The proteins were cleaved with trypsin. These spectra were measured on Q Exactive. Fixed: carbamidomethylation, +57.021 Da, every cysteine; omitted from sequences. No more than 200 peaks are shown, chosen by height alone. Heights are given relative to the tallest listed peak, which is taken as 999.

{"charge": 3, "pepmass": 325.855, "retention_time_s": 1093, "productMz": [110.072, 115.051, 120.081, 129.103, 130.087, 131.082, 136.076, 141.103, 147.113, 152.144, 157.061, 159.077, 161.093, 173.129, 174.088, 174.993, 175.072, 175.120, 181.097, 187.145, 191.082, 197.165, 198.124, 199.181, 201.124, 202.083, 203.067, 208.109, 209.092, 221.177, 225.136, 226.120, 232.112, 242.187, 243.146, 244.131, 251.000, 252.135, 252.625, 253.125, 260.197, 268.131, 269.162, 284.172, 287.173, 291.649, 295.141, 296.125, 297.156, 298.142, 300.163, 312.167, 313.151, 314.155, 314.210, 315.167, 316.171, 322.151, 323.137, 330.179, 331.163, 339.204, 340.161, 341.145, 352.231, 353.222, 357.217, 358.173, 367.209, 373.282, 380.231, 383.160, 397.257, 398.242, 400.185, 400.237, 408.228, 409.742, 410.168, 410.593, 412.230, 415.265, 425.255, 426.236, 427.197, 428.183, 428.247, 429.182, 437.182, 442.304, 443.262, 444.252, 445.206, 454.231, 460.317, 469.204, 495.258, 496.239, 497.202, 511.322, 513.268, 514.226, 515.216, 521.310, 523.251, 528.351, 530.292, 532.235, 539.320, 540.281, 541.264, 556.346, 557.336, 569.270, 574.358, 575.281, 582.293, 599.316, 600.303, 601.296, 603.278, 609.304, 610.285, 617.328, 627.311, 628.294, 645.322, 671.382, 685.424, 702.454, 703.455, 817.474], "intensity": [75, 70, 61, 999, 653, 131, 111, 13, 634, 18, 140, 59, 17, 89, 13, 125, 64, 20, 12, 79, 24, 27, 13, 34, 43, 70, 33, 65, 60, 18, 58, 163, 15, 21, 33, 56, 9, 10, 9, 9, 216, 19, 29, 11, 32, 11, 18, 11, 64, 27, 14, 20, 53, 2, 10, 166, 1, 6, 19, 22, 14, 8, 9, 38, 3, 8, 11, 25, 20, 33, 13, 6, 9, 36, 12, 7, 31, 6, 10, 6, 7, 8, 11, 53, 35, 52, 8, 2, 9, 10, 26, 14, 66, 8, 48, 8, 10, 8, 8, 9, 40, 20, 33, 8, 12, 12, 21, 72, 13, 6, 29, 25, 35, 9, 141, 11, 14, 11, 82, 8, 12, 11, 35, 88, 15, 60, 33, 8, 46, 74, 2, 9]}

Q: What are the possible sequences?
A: ASDKNSLIK
Match confidence: 0.99
Other candidates: none in contention

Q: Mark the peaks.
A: 129.103 [y1-H2O], 130.087 [y1-NH3], 131.082 [a2], 147.113 [y1], 159.077 [b2], 187.145 [y3^2], 242.187 [y2-H2O], 260.197 [y2], 297.156 [internal NSL-H2O], 312.167 [internal KNS-H2O], 313.151 [internal SDK-H2O], 314.155 [internal SDK-H2O isotope], 314.210 [internal SLI], 315.167 [internal NSL], 316.171 [internal NSL isotope], 330.179 [internal KNS], 331.163 [internal SDK], 358.173 [internal DKN], 373.282 [y3], 400.237 [y7-H2O^2], 442.304 [y4-H2O], 443.262 [internal KNSL], 445.206 [internal SDKN], 460.317 [y4], 556.346 [y5-H2O], 557.336 [y5-NH3], 574.358 [y5], 575.281 [a6], 603.278 [b6], 685.424 [y6-NH3], 702.454 [y6], 703.455 [y6 isotope], 817.474 [y7]

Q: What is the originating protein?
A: CobQ/CobB/MinD/ParA nucleotide binding domain-containing protein (HMPREF9195_01538, A0AA87NQU1, Treponema medium), residues 97 to 105.

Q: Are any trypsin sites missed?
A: The missed-cleavage count is 1, with no cut after K4.